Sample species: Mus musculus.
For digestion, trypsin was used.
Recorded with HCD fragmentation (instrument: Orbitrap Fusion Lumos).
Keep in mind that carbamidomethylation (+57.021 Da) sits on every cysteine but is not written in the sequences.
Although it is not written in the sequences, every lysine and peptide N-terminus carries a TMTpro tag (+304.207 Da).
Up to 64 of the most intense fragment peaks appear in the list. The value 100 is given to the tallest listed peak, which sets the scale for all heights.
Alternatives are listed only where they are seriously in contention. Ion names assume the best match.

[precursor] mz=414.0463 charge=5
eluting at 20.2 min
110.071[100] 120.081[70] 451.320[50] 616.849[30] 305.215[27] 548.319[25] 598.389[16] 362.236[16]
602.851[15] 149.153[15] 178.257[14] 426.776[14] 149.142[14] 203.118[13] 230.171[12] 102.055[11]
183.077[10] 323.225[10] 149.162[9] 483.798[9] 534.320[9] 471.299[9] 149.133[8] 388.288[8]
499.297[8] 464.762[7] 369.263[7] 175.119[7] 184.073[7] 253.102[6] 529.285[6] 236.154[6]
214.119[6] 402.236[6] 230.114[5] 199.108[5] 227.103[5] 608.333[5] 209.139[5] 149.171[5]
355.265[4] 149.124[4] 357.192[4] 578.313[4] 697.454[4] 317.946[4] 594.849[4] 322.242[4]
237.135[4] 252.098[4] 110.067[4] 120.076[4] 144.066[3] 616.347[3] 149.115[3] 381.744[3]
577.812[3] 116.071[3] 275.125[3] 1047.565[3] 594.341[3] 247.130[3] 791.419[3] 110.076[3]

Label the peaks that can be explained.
[(451.320, "y1"), (598.389, "y2"), (697.454, "y3"), (369.263, "b1 2+"), (426.776, "b2 2+"), (483.798, "b3 2+"), (548.319, "b4 2+"), (616.849, "b5 2+"), (608.333, "b5-NH3 2+"), (209.139, "int HV-CO"), (237.135, "int HV"), (247.130, "int HH-CO"), (275.125, "int HH"), (102.055, "imm. E"), (110.071, "imm. H"), (120.081, "imm. F"), (305.215, "intact tag")]

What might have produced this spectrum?
KDNEHHVFK
Confidence: 99%
Competing matches: none

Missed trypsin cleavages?
1, namely after K1.

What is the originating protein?
Complement factor B (Cfb, P04186), residues 443 to 451; the same sequence is also encoded elsewhere (other genes: 1).